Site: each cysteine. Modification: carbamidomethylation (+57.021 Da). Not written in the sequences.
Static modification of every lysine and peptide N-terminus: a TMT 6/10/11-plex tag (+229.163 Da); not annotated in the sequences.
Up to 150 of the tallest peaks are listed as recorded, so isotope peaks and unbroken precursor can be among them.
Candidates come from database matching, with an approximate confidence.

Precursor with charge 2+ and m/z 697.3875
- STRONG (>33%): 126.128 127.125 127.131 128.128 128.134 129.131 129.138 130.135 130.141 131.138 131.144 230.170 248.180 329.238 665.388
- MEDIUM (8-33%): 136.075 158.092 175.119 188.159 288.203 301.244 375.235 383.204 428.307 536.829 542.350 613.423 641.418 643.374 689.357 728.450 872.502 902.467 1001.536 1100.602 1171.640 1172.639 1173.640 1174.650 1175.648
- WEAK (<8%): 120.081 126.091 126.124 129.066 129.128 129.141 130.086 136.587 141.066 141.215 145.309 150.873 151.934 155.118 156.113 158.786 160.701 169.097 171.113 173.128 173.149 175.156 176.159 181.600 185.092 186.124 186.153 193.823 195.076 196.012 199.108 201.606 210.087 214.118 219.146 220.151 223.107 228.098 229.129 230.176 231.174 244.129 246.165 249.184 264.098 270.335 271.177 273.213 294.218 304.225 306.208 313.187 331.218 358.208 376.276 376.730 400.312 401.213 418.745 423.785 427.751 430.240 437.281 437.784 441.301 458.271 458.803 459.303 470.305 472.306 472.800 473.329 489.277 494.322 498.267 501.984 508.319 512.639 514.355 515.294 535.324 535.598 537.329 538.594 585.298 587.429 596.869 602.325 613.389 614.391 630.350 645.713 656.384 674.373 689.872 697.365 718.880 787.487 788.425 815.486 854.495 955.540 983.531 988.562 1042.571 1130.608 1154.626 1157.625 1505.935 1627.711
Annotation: 175.119 -> y1 +R | 288.203 -> y2 +L | 375.235 -> y3 +S | 329.238 -> b1 +V | 428.307 -> b2 +V | 542.350 -> b3 +N | 641.418 -> b4 +V | 728.450 -> b5 +S | 815.486 -> b6 +S | 872.502 -> b7 +G | 158.092 -> y1-NH3 | 271.177 -> y2-NH3 | 358.208 -> y3-NH3 | 458.271 -> y4-CH4SO | 515.294 -> y5-CH4SO | 602.325 -> y6-CH4SO | 689.357 -> y7-CH4SO | 788.425 -> y8-CH4SO | 902.467 -> y9-CH4SO | 854.495 -> b7-H2O | 955.540 -> b8-CH4SO | 1001.536 -> b8-H2O | 1042.571 -> b9-CH4SO | 301.244 -> a1 | 400.312 -> a2 | 514.355 -> a3 | 613.423 -> a4 | 787.487 -> a6 | 665.388 -> precursor-CH4SO^2 | 313.187 -> internal VNV | 230.170 -> whole tag | 126.124 -> reporter ion | 126.128 -> reporter ion | 127.125 -> reporter ion | 127.131 -> reporter ion | 128.128 -> reporter ion | 128.134 -> reporter ion | 129.128 -> reporter ion | 129.131 -> reporter ion | 129.138 -> reporter ion | 129.141 -> reporter ion | 130.135 -> reporter ion | 130.141 -> reporter ion | 131.138 -> reporter ion | 131.144 -> reporter ion | 231.174 -> whole tag+i
Candidates:
- VVNVSSGM[+15.9949]SLR, probability 99%
Elemental formula: C55[13C]4H105N16[15N]O19S
Calculated monoisotopic mass: 1392.7598 Da
Mass error: +0.5 ppm
Intensity explained: 67%
Neutral mass: 1392.760 Da
Order not fixed by the main ion series: none

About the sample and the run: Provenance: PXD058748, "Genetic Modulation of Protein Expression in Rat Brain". Organism(s): Rattus norvegicus. Conditions of this sample: material: whole brain. The proteins had been digested by trypsin. The measurements used Orbitrap Fusion as the mass spectrometer and HCD for fragmentation.